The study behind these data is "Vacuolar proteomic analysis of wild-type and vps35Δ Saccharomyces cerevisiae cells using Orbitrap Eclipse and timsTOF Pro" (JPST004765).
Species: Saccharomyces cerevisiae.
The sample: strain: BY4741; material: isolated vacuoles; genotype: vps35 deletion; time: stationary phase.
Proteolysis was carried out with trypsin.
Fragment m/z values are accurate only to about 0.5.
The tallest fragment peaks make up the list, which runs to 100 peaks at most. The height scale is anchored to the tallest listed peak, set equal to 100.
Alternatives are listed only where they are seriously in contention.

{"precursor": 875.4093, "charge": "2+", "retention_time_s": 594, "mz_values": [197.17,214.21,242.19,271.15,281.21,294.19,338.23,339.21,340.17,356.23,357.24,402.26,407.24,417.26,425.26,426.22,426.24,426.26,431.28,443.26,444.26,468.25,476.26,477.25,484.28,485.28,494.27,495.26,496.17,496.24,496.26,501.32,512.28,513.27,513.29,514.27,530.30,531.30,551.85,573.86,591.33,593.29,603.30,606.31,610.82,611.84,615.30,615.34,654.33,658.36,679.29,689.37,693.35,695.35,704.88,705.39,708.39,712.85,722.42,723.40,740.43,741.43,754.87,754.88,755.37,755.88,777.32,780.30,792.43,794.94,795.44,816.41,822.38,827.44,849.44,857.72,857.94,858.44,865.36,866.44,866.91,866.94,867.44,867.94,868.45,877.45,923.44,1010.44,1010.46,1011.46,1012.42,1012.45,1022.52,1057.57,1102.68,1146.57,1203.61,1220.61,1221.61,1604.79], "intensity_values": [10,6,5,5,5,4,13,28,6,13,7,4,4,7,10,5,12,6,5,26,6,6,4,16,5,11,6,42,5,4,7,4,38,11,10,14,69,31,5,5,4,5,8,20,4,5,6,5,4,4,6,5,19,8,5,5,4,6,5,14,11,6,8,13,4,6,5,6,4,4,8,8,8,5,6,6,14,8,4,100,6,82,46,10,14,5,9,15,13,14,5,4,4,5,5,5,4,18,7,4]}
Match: QINSSPISTESEENSK (0.99)
PTMs: none
Chemical formula: C70H116N20O32
Protein match: Phosphatidylinositol 4-kinase LSB6 (LSB6, P42951)
Species: Saccharomyces cerevisiae
Precursor neutral mass: 1748.804 Da
Stretches of unproven order: Q1-I2, P6-I7, E13-K16
Interpreted peaks: 477.25 is y4 | 606.31 is y5 | 693.35 is y6 | 822.38 is y7 | 923.44 is y8 | 1010.44 is y9 | 1220.61 is y11 | 610.82 is y11 2+ | 654.33 is y12 2+ | 754.88 is y14 2+ | 242.19 is b2 | 356.23 is b3 | 443.26 is b4 | 530.30 is b5 | 740.43 is b7 | 827.44 is b8 | 1057.57 is b10 | 1203.61 is y11-NH3 | 1604.79 is y15-NH3 | 338.23 is b3-H2O | 339.21 is b3-NH3 | 425.26 is b4-H2O | 426.24 is b4-NH3 | 512.28 is b5-H2O | 722.42 is b7-H2O | 723.40 is b7-NH3 | 214.21 is a2 | 866.44 is precursor-H2O 2+ | 444.26 is b4 iso1 | 531.30 is b5 iso1 | 741.43 is b7 iso1 | 1221.61 is y11 iso1